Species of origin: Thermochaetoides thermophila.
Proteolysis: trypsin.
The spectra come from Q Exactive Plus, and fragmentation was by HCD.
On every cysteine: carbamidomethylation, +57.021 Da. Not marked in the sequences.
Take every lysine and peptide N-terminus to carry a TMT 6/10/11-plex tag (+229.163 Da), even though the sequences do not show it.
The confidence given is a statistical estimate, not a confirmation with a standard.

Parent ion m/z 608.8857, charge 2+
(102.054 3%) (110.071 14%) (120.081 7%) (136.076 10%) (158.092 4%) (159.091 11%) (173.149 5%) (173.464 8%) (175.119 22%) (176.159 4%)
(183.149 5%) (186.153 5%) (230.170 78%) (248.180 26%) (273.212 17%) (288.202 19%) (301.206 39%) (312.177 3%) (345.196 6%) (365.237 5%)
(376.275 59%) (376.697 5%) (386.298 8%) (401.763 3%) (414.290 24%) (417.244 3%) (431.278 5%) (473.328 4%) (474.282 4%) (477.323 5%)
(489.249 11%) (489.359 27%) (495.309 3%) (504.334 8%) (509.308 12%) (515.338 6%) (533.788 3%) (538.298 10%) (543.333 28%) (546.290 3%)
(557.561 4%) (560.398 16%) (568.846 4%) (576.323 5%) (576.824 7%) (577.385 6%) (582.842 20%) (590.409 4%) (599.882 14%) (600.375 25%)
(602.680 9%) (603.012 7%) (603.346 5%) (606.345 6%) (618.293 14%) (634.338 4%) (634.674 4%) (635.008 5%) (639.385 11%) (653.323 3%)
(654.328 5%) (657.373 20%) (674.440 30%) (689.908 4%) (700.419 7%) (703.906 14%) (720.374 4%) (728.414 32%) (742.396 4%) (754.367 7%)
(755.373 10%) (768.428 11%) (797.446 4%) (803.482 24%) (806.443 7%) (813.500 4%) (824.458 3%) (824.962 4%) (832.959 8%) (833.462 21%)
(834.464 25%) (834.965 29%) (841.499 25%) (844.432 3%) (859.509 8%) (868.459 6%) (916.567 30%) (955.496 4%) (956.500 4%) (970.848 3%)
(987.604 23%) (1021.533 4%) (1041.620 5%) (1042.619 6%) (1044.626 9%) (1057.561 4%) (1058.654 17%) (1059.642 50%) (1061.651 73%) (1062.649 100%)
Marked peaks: [(230.170, "whole tag"), (376.275, "y1"), (301.206, "b1"), (728.414, "b5"), (674.440, "y4"), (916.567, "y6"), (543.333, "b3"), (489.359, "y2"), (841.499, "b6"), (600.375, "parent-NH3²⁺"), (803.482, "y5"), (414.290, "b2"), (657.373, "b4"), (273.212, "a1"), (560.398, "y3"), (599.882, "parent-H2O²⁺"), (386.298, "a2"), (700.419, "a5"), (515.338, "a3"), (813.500, "a6"), (102.054, "E immonium")]
Likeliest peptide: ALENALK (very strong)
Calculated monoisotopic mass: 1215.7593 Da
Error: -2.0 ppm
Intensity explained: 38%
Bonds covered: 6 of 6
Species: Chaetomium thermophilum